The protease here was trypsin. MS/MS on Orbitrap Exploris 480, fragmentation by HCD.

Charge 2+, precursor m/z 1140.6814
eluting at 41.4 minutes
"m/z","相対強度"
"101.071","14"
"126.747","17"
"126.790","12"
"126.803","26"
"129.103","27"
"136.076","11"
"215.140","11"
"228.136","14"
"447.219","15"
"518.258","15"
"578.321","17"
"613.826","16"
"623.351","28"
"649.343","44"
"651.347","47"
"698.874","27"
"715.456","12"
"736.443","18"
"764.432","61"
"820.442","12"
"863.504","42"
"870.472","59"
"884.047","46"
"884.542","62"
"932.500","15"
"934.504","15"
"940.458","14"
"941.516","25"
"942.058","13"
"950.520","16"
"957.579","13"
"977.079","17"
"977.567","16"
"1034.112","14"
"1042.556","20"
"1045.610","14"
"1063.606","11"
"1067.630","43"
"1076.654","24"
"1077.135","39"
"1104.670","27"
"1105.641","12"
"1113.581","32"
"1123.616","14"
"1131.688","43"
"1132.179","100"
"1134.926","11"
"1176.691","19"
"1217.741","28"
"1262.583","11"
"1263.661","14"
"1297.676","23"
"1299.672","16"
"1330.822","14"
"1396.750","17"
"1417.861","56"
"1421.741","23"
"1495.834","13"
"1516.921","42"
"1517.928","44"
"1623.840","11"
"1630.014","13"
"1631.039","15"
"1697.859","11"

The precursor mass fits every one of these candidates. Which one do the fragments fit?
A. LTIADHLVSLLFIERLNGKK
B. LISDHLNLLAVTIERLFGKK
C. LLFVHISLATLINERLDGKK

Choice A, LTIADHLVSLLFIERLNGKK. Tally of matched b and y ions: 18 for A, 1 for B and 1 for C.

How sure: very strong, 99%
Annotated peaks:
ion	m/z
p-NH3(2+)	1132.179
y15(2+) iso1	884.542
b7	764.432
y12	1417.861
b6	651.347
y15(2+)	884.047
y13 iso1	1517.928
b19(2+)	1067.630
p-H2O(2+)	1131.688
b8	863.504
y13	1516.921
a6	623.351
y10	1217.741
y9	1104.670
y1-H2O	129.103
b11	1176.691
y17(2+)	977.079
b9	950.520
b10-H2O	1045.610
internal LN	228.136
y11	1330.822
y14	1630.014
y8	957.579
y6	715.456
b10	1063.606
b2	215.140